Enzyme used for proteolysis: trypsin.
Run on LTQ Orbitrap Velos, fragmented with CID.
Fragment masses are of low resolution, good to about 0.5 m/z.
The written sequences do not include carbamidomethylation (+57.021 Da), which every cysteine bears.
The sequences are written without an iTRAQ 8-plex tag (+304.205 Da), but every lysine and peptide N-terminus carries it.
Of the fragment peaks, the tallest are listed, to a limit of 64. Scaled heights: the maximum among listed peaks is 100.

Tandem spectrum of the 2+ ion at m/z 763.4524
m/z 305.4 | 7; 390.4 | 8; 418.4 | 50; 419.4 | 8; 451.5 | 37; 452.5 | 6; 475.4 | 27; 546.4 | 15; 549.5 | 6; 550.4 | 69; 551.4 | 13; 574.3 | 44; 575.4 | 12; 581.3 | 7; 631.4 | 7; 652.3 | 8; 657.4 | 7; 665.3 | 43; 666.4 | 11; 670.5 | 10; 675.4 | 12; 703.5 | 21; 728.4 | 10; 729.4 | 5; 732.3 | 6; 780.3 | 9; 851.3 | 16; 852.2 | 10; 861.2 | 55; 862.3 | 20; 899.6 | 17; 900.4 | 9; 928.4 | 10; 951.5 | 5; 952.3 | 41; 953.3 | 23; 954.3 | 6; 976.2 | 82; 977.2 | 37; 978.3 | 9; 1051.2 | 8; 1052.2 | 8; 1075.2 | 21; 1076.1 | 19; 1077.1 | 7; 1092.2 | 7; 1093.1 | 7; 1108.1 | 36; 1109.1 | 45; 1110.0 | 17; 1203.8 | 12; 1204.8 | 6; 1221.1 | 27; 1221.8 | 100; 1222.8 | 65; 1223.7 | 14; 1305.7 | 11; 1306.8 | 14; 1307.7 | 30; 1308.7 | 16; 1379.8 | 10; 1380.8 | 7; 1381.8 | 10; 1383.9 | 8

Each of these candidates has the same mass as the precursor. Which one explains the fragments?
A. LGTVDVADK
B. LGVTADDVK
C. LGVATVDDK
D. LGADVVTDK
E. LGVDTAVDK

B, sequence LGVTADDVK.

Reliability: high
Identified fragments: 451.5 y1, 550.4 y2, 665.3 y3, 780.3 y4, 851.3 y5, 952.3 y6, 1051.2 y7, 1108.1 y8, 418.4 b1, 574.3 b3, 675.4 b4, 861.2 b6, 976.2 b7, 1075.2 b8, 657.4 b4-H2O, 728.4 b5-H2O, 419.4 b1 M+1, 452.5 y1 M+1, 551.4 y2 M+1, 575.4 b3 M+1, 666.4 y3 M+1, 729.4 b5-H2O M+1, 852.2 y5 M+1, 862.3 b6 M+1, 953.3 y6 M+1, 977.2 b7 M+1